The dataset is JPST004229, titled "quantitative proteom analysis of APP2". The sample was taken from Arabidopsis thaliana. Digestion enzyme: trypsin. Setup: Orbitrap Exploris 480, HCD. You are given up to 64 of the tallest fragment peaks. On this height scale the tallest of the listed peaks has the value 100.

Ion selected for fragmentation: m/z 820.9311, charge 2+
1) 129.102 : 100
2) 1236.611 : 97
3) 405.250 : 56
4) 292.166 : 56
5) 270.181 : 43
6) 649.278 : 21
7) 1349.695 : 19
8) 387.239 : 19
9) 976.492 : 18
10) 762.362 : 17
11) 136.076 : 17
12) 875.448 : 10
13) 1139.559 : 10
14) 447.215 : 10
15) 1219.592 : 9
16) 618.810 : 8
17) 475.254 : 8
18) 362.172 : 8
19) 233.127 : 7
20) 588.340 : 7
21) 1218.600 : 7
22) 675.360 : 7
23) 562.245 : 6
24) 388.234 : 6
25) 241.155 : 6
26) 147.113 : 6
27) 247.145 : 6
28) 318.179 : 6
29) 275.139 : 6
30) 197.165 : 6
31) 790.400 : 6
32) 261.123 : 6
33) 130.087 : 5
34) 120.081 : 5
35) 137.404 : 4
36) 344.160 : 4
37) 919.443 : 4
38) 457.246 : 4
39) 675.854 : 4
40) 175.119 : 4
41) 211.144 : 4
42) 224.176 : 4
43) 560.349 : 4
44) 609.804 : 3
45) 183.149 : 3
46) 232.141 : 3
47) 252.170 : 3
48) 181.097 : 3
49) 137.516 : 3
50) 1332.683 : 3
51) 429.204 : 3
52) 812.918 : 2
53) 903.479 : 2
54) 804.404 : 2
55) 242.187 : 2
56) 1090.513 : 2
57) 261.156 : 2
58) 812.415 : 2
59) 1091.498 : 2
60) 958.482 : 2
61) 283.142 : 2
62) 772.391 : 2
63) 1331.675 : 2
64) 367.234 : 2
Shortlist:
#1 YKLPYTLLSDEGNK - 99%
Modified residues: none
Theoretical neutral mass: 1639.8457 Da
Error: +1.2 ppm
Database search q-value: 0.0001
Observed mass: 1639.848 Da
Order not shown by the fragments: Y1-K2
Interpreted peaks:
- 129.10: y1-18
- 130.09: y1-17
- 136.08: imm. Y
- 147.11: y1
- 183.15: internal LP-28
- 211.14: internal LP
- 233.13: internal PY-28
- 242.19: internal KL
- 261.12: internal PY
- 261.16: y2
- 275.14: b2-17
- 292.17: b2
- 318.18: y3
- 344.16: internal PYT-18
- 362.17: internal PYT
- 387.24: b3-18
- 405.25: b3
- 447.22: y4
- 475.25: internal LPYT
- 562.25: y5
- 588.34: internal PYTLL
- 609.80: y11-18^2+
- 618.81: y11^2+
- 649.28: y6
- 762.36: y7
- 812.42: precursor-17^2+
- 812.92: precursor-17^2+ isotope
- 875.45: y8
- 958.48: y9-18
- 976.49: y9
- 1139.56: y10
- 1218.60: y11-18
- 1219.59: y11-17
- 1236.61: y11
- 1331.68: y12-18
- 1332.68: y12-18 isotope
- 1349.70: y12